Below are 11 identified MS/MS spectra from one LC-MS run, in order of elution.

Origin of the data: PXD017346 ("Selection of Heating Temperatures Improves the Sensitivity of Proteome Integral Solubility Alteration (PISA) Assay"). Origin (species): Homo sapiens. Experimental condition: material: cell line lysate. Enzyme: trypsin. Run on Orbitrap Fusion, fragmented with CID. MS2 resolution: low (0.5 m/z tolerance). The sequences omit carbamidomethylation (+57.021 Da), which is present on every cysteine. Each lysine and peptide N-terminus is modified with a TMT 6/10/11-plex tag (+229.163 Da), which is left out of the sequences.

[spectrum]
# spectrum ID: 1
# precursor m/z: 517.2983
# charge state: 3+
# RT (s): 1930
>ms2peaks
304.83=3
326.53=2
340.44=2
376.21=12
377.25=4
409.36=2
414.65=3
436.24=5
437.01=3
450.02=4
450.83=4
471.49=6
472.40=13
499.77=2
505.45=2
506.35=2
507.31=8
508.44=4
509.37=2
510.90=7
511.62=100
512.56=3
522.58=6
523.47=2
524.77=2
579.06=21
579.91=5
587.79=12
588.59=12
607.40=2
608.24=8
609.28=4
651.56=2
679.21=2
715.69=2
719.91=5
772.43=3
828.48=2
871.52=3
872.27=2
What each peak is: 304.83 [y(3)++] | 376.21 [y(1)] | 377.25 [y(1) iso1] | 436.24 [b(6)++] | 507.31 [y(2)] | 511.62 [p-H2O+++] | 579.06 [b(9)-H2O++] | 587.79 [b(9)++] | 608.24 [y(3)] | 609.28 [y(3) iso1] | 772.43 [b(5)] | 871.52 [b(6)]
Candidates:
#1 AWDIGVATMK: secure, 99%

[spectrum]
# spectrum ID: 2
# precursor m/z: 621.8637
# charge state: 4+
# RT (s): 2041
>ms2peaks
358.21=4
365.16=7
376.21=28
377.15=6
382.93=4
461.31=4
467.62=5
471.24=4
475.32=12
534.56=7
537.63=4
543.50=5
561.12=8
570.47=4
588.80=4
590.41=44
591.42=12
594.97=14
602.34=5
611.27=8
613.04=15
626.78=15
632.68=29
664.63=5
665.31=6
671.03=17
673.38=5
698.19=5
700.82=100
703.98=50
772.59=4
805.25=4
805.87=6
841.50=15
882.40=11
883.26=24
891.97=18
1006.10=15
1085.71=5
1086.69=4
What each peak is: 358.21 [y(1)-H2O] | 376.21 [y(1)] | 377.15 [y(1) iso1] | 475.32 [y(2)] | 543.50 [y(8)++] | 590.41 [y(3)] | 591.42 [y(3) iso1] | 700.82 [b(8)++] | 882.40 [b(12)-H2O++] | 891.97 [b(12)++] | 1085.71 [y(8)] | 1086.69 [y(8) iso1]
Candidates:
#1 TFNATDYKPIATIDVK: probable, 90%

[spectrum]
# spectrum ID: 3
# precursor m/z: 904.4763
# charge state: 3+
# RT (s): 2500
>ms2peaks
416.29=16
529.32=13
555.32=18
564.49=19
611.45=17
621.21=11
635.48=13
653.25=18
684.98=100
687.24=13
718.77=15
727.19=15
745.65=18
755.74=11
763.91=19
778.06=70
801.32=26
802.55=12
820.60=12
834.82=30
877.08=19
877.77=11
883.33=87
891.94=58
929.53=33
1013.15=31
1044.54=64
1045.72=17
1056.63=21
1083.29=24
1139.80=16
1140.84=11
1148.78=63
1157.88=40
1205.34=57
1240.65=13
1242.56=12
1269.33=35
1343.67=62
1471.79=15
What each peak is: 416.29 [y(3)] | 529.32 [y(4)] | 564.49 [b(8)++] | 621.21 [b(9)++] | 684.98 [b(10)++] | 687.24 [y(6)] | 778.06 [b(11)++] | 801.32 [y(7)] | 834.82 [b(12)++] | 891.94 [b(13)++] | 929.53 [y(8)] | 1013.15 [b(15)++] | 1044.54 [y(9)] | 1045.72 [y(9) iso1] | 1056.63 [b(16)++] | 1083.29 [b(17)-H2O++] | 1139.80 [b(18)-H2O++] | 1148.78 [b(18)++] | 1157.88 [y(10)] | 1205.34 [b(19)++] | 1240.65 [b(9)] | 1269.33 [b(20)++] | 1343.67 [y(11)] | 1471.79 [y(12)]
Candidates:
#1 ILNAHM[Oxidation]DSLQWIDQNSALLQR: secure, 99%

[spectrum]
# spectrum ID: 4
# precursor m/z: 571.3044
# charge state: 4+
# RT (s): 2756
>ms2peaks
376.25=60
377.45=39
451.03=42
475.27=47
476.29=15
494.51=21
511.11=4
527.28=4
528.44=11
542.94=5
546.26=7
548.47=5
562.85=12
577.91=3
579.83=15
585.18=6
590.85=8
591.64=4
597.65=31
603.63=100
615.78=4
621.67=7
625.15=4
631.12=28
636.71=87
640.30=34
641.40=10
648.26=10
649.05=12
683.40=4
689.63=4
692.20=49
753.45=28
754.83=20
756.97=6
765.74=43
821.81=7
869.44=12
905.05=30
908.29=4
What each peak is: 376.25 [y(1)] | 475.27 [y(2)] | 476.29 [y(2) iso1] | 527.28 [b(3)] | 542.94 [b(8)-H2O++] | 546.26 [y(3)] | 590.85 [y(8)++] | 640.30 [b(4)] | 641.40 [b(4) iso1] | 648.26 [y(9)++] | 692.20 [y(10)++] | 753.45 [b(5)] | 754.83 [b(11)++] | 765.74 [y(11)++] | 821.81 [y(12)++]
Candidates:
#1 SPLIIFSDCDMNNAVK: secure, 99%

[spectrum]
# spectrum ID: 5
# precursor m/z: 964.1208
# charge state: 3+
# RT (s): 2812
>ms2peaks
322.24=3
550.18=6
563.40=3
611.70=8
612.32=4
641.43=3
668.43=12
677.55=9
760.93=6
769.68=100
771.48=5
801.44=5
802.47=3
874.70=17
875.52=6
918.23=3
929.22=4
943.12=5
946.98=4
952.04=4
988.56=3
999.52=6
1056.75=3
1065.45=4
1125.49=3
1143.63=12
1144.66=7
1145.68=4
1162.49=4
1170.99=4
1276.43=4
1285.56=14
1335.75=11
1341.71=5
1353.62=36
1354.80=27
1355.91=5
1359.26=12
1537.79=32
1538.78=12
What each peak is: 322.24 [y(2)] | 641.43 [b(3)] | 668.43 [b(10)-H2O++] | 677.55 [b(10)++] | 769.68 [y(13)++] | 801.44 [b(4)] | 802.47 [b(4) iso1] | 874.70 [y(15)++] | 918.23 [y(16)++] | 999.52 [b(6)] | 1065.45 [y(9)] | 1143.63 [b(8)] | 1144.66 [b(8) iso1] | 1170.99 [b(19)++] | 1285.56 [b(21)++] | 1335.75 [b(10)-H2O] | 1341.71 [y(11)] | 1353.62 [b(10)] | 1354.80 [b(10) iso1] | 1537.79 [y(13)] | 1538.78 [y(13) iso1]
Candidates:
#1 YTFCPTGSPIPVM[Oxidation]EGDDDIEVFR: probable, 90%

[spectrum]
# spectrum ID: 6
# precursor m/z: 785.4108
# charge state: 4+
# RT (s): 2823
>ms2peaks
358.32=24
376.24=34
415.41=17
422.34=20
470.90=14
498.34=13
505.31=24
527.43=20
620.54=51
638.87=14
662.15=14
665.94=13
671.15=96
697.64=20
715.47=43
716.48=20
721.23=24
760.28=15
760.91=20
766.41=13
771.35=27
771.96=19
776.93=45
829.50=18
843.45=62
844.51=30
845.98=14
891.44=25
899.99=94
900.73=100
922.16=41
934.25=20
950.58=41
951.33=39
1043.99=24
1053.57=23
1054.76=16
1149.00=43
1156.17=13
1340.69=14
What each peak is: 358.32 [y(4)++ or y(1)-H2O] | 376.24 [y(1)] | 415.41 [y(5)++] | 422.34 [b(6)++] | 470.90 [b(7)++] | 505.31 [y(2)] | 527.43 [b(8)++] | 620.54 [b(9)++] | 665.94 [y(10)++] | 715.47 [y(4)] | 716.48 [y(4) iso1] | 829.50 [y(5)] | 843.45 [b(6)] | 844.51 [b(6) iso1] | 891.44 [y(14)-NH3++ or y(14)-H2O++] | 899.99 [y(14)++] | 950.58 [y(15)++] | 1043.99 [y(16)++] | 1053.57 [b(8)] | 1149.00 [y(18)++] | 1340.69 [b(10)]
Candidates:
#1 SPETQAPLWTPEEINQGAMNPLEK: probable, 90%

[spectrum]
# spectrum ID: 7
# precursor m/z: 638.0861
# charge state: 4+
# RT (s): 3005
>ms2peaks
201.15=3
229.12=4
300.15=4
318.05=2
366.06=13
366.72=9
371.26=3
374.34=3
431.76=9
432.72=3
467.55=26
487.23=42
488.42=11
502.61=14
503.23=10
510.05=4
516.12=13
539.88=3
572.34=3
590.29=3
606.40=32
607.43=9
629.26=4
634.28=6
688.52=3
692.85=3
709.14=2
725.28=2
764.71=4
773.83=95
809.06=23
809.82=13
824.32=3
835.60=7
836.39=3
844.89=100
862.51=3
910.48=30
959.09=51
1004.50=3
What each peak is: 366.06 [b(5)++] | 374.34 [b(2)] | 431.76 [b(6)++] | 487.23 [b(3)] | 488.42 [b(3) iso1] | 516.12 [y(13)+++] | 572.34 [y(4)] | 634.28 [b(4)] | 688.52 [y(18)+++] | 709.14 [y(5)] | 773.83 [y(13)++] | 809.06 [y(14)++] | 824.32 [y(6)] | 844.89 [y(15)++] | 862.51 [b(6)] | 1004.50 [b(8)]
Candidates:
#1 GSLFPMAAPVLVIEADHHMER: secure, 99%

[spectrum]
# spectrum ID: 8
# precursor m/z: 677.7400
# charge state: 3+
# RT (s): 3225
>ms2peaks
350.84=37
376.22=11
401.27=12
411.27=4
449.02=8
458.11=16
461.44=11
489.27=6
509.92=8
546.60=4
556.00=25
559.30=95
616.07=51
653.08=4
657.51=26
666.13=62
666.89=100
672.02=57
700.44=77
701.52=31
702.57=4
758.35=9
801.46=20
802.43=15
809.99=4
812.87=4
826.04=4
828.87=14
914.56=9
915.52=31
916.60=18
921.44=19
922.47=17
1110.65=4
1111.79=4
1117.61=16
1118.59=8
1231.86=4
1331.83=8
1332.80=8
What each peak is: 350.84 [y(4)++] | 376.22 [y(1)] | 401.27 [y(5)++] | 461.44 [b(6)++] | 489.27 [y(2)] | 509.92 [b(7)++] | 556.00 [y(8)++] | 559.30 [b(8)++] | 616.07 [b(9)++] | 657.51 [b(10)-H2O++] | 666.13 [b(10)++] | 672.02 [p-H2O+++] | 700.44 [y(4)] | 701.52 [y(4) iso1] | 758.35 [b(5)] | 801.46 [y(5)] | 828.87 [b(13)++] | 914.56 [y(6)] | 921.44 [b(6)] | 1110.65 [y(8)] | 1111.79 [y(8) iso1] | 1117.61 [b(8)] | 1118.59 [b(8) iso1] | 1331.83 [b(10)] | 1332.80 [b(10) iso1]
Candidates:
#1 FPGINYPVLTPNLK: secure, 99%

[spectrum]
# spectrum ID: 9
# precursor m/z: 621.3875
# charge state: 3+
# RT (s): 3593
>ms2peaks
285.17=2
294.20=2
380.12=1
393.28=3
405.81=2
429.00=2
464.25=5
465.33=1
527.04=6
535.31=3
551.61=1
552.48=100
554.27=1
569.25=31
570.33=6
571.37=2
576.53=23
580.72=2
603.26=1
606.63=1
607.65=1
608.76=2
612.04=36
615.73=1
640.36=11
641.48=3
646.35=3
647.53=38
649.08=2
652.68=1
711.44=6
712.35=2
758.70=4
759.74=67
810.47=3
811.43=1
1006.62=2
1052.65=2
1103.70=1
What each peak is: 527.04 [b(8)++] | 552.48 [y(11)++] | 569.25 [y(5)] | 570.33 [y(5) iso1] | 576.53 [b(9)++] | 608.76 [y(12)++] | 612.04 [b(10)++] | 640.36 [y(6)] | 641.48 [y(6) iso1] | 646.35 [b(4)] | 647.53 [b(11)++] | 711.44 [y(7)] | 712.35 [y(7) iso1] | 810.47 [y(8)] | 811.43 [y(8) iso1] | 1006.62 [y(10)] | 1052.65 [b(8)]
Candidates:
#1 VAFVIPPVVAAPPSLR: probable, 90%

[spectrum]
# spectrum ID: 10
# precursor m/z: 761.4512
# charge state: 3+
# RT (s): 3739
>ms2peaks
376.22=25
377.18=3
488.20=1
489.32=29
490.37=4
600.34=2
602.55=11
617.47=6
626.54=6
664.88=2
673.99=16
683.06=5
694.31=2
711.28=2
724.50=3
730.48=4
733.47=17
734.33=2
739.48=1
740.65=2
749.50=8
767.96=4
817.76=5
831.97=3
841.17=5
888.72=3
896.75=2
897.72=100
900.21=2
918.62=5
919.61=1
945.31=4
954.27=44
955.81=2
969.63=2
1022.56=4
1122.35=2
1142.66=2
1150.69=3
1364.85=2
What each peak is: 376.22 [y(1)] | 377.18 [y(1) iso1] | 489.32 [y(2)] | 490.37 [y(2) iso1] | 602.55 [y(3)] | 617.47 [b(9)-H2O++] | 626.54 [b(9)++] | 673.99 [b(10)-H2O++] | 683.06 [b(10)++] | 724.50 [b(11)-H2O++] | 730.48 [y(4)] | 733.47 [b(11)++] | 767.96 [b(12)-H2O++] | 817.76 [y(5)] | 831.97 [b(13)-H2O++] | 841.17 [b(13)++] | 888.72 [b(14)-H2O++] | 897.72 [b(14)++] | 918.62 [y(6)] | 919.61 [y(6) iso1] | 945.31 [b(15)-H2O++] | 954.27 [b(15)++] | 1022.56 [b(7)] | 1150.69 [b(8)] | 1364.85 [b(10)]
Candidates:
#1 TYTVNTLQTLTSQLLK: secure, 99%

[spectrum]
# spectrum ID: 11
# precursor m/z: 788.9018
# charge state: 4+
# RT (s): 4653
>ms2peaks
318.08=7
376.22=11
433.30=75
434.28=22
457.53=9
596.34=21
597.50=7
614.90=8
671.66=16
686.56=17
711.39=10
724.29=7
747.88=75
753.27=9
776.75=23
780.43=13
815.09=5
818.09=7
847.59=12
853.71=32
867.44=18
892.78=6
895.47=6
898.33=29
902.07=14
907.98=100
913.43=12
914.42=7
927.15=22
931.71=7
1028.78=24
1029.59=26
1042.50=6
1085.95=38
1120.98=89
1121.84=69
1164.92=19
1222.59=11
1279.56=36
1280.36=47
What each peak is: 376.22 [y(1)] | 433.30 [y(2)] | 434.28 [y(2) iso1] | 457.53 [y(6)++] | 596.34 [y(3)] | 597.50 [y(3) iso1] | 614.90 [b(8)++] | 711.39 [y(4)] | 867.44 [b(12)++] | 895.47 [y(6)-H2O] | 913.43 [y(6)] | 914.42 [y(6) iso1] | 931.71 [b(13)++] | 1028.78 [b(15)++] | 1042.50 [b(7)] | 1120.98 [b(17)++] | 1279.56 [b(20)++]
Candidates:
#1 NVEDIELWLYEVEGHLASDDYGK: probable, 90%